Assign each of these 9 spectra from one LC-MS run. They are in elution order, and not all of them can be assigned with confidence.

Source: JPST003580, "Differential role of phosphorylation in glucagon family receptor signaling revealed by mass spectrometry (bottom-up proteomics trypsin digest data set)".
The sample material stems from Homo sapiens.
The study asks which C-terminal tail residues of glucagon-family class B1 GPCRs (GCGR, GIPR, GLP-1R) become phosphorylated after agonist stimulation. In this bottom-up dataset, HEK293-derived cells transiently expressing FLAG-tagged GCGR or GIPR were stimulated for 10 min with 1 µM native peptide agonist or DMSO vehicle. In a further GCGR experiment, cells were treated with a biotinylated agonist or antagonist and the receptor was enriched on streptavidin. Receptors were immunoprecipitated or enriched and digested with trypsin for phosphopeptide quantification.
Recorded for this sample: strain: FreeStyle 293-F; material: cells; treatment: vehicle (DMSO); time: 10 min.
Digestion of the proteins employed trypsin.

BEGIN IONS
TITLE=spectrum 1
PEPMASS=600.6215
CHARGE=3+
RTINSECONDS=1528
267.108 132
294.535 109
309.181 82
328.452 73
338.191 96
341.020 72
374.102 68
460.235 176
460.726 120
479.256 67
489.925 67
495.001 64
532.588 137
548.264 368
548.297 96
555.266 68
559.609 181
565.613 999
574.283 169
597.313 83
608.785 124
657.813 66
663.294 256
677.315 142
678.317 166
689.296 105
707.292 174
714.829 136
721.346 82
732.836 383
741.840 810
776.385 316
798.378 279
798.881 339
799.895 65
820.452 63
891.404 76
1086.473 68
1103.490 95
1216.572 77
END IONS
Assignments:
b4: 479.256
y5: 548.264
y6: 663.294
b11^2+: 677.315
y7: 776.385
y8: 891.404
Candidates:
1) VIEHIM(cam)EDLDTNADK (long shot)
2) (cam)-VIEHIMEDLDTNADK (long shot)
3) VIEHIME(cam)DLDTNADK (long shot)
These differ only in where the modification sits.

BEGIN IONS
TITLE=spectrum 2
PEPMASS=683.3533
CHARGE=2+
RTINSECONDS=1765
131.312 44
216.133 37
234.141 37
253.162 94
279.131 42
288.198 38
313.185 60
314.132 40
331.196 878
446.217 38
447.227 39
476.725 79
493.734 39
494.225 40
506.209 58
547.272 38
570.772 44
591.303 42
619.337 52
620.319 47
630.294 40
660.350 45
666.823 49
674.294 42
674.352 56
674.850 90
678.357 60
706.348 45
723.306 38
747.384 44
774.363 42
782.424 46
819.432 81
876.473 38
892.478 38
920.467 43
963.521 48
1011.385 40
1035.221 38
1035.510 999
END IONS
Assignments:
y2-H2O: 216.133
y2: 234.141
y3-H2O: 313.185
internal TDP: 314.132
y3: 331.196
y4: 446.217
y5: 547.272
y6: 660.350
prec-H2O^2+: 674.352
prec-NH3^2+: 674.850
a5: 678.357
b5: 706.348
y7: 747.384
b6: 819.432
a7: 892.478
b7: 920.467
b8: 1035.510
Candidates:
1) (cam)-IRYESLTDPSK (toss-up)
2) IRYE(cam)SLTDPSK (long shot)
These differ only in where the modification sits.

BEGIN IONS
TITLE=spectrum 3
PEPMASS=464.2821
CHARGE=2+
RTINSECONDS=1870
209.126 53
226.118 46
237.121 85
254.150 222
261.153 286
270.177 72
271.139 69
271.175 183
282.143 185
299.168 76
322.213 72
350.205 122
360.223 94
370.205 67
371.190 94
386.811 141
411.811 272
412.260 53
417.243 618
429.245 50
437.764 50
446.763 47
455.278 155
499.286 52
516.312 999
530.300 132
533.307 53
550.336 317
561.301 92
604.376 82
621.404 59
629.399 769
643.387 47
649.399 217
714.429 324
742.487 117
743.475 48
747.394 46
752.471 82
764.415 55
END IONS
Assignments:
y4^2+: 209.126
y2: 261.153
internal GVN: 271.139
a2: 271.175
b2-NH3: 282.143
b2: 299.168
y3: 360.223
internal VGVN: 370.205
b3: 412.260
y4: 417.243
prec-H2O^2+: 455.278
y5-NH3: 499.286
y5: 516.312
b5-H2O: 550.336
y6: 629.399
b6-H2O: 649.399
y7: 742.487
b7-NH3: 764.415
Candidates:
1) (cam)-QLIVGVNK (very likely)
Elemental formula: C41H74N12O12 | Calculated monoisotopic mass: 926.5549 Da | Cleavages seen: 6 of 7 | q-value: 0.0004 | Residues the ladder does not order: N7-K8

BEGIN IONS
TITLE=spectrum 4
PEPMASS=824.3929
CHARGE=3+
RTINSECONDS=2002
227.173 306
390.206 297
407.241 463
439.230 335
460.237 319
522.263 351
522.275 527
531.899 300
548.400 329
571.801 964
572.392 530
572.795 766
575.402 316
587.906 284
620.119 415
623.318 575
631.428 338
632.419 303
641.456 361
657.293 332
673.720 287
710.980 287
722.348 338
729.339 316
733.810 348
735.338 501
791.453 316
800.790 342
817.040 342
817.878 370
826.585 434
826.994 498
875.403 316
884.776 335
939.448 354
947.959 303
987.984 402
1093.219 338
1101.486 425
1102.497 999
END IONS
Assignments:
b3: 407.241
b9^2+: 522.263
b10^2+: 571.801
y5: 623.318
y8: 939.448
y19^2+: 1101.486
Candidates:
1) (cam)-VLHEAEGHIVTC(cam)ETNTGEVYR (long shot)

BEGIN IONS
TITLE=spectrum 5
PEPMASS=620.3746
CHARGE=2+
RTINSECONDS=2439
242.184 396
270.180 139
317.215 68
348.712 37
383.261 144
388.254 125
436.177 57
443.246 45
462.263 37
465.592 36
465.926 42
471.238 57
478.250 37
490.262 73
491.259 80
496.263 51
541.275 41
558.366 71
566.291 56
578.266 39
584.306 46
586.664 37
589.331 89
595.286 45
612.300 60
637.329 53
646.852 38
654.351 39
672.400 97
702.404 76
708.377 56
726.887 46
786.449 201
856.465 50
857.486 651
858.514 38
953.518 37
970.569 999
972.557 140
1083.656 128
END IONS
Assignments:
a2: 242.184
b2: 270.180
y3: 317.215
b3: 383.261
y4: 388.254
y6: 558.366
y7: 672.400
y8: 786.449
y9: 857.486
y10: 970.569
y11: 1083.656
Candidates:
1) (cam)-VLIANNGIAAVK (very likely)
Elemental formula: C55H98N16O16 | Calculated monoisotopic mass: 1238.7347 Da | Cleavages seen: 8 of 11 | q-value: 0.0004 | Residues the ladder does not order: G7-I8, A10-K12

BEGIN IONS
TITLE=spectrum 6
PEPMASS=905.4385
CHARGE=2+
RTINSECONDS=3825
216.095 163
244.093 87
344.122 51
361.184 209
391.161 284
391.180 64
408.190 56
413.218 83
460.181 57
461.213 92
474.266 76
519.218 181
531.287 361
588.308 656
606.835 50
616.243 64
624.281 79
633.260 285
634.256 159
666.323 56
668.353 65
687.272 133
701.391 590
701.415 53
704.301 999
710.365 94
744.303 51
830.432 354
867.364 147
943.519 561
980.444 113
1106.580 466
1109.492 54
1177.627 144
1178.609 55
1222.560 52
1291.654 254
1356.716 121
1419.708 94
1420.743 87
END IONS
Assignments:
a2: 216.095
b2: 244.093
y3: 361.184
b3: 391.161
internal AFQN: 461.213
y4: 474.266
b4: 519.218
y5: 531.287
y6: 588.308
b5-NH3: 616.243
b5: 633.260
b6-NH3: 687.272
y7: 701.391
b6: 704.301
y13^2+: 710.365
y8: 830.432
b7: 867.364
y9: 943.519
b8: 980.444
y10: 1106.580
b9: 1109.492
y11: 1177.627
b10: 1222.560
y12: 1291.654
y13: 1419.708
Candidates:
1) (cam)-DAFQNAYLELGGLGER (likely)
2) D(cam)AFQNAYLELGGLGER (long shot)
These differ only in where the modification sits.

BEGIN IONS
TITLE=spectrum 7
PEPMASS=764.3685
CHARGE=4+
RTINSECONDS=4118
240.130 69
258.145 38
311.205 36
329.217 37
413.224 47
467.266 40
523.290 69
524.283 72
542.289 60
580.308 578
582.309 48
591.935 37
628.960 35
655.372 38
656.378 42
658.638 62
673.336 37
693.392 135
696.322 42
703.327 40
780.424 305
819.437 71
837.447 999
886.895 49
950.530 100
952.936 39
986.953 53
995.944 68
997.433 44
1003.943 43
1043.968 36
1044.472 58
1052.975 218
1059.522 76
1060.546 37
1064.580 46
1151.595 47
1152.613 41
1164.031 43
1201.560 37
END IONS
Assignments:
internal SGL: 258.145
y5: 693.392
y6: 780.424
y17^2+: 819.437
y7: 837.447
y8: 950.530
b22-H2O^2+: 1043.968
b22-H2O^2+ iso1: 1044.472
b22^2+: 1052.975
y11: 1151.595
Candidates:
1) DGSDSLEGFVLC(cam)HSIAGGTGSGLGSYLLER (toss-up)

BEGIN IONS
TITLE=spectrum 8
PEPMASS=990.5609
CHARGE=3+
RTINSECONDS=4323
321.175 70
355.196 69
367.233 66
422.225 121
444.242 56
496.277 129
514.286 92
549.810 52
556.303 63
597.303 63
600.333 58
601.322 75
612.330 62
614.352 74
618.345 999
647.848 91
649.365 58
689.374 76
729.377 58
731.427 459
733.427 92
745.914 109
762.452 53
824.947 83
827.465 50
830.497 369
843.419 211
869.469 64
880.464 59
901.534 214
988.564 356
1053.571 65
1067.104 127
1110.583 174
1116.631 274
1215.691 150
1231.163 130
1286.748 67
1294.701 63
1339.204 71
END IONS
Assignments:
b4: 496.277
y15^2+: 830.497
b10: 1110.583
Candidates:
1) (cam)-LPIDVTEGEVISLGLPFGKVTNLLM(ox)LK (long shot)

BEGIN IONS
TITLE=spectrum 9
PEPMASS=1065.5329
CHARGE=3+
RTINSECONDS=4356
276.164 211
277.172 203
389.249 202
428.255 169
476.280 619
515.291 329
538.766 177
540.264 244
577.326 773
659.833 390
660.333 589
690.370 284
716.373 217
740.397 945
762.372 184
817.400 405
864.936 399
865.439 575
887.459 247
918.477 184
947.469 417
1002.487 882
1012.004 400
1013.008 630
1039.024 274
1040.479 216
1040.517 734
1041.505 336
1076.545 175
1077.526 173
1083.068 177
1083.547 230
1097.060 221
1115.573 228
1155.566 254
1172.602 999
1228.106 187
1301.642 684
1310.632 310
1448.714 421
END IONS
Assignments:
y2: 276.164
y3: 389.249
b3: 428.255
y4: 476.280
b4: 515.291
b10^2+: 538.766
y5: 577.326
b12^2+: 659.833
b12^2+ iso1: 660.333
b13^2+: 716.373
y6: 740.397
b15^2+: 817.400
b16-H2O^2+: 864.936
b16-NH3^2+: 865.439
y7: 887.459
b8: 918.477
b17^2+: 947.469
y8: 1002.487
b18^2+: 1012.004
b19^2+: 1040.517
b10: 1076.545
b20^2+: 1097.060
y9: 1115.573
y10-NH3: 1155.566
y10: 1172.602
b22^2+: 1228.106
y11: 1301.642
y12: 1448.714
Candidates:
1) (cam)-RTLSSSTQASLEIDSLFEGIDFYTSITR (likely)